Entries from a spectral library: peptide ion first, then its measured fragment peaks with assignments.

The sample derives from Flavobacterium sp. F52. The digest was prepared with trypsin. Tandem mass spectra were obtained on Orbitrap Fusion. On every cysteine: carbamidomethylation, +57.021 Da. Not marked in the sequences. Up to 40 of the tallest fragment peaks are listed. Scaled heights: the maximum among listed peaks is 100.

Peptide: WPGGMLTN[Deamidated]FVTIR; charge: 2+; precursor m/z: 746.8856
358.213	5	?
381.154	14	?
456.230	5	int PGGML
457.230	9	?
488.316	6	y4
501.220	6	?
513.199	4	?
529.221	6	b5
566.767	4	?
568.629	5	?
593.284	4	?
635.383	18	y5
642.298	5	b6
643.322	6	?
644.347	5	?
644.842	5	y12-18^2
648.378	6	?
653.841	100	y12^2
665.577	7	?
665.818	6	?
674.380	5	?
682.834	5	?
690.837	4	?
730.048	4	?
738.368	98	precursor-17^2
742.726	4	?
743.872	4	?
748.855	8	?
750.416	10	y6
817.410	6	?
834.429	5	y7-17
838.408	4	?
851.462	33	y7
915.952	4	?
939.477	4	?
964.546	13	y8
1152.598	4	y10
1153.617	4	?
1209.628	12	y11
1306.678	10	y12
How sure: very high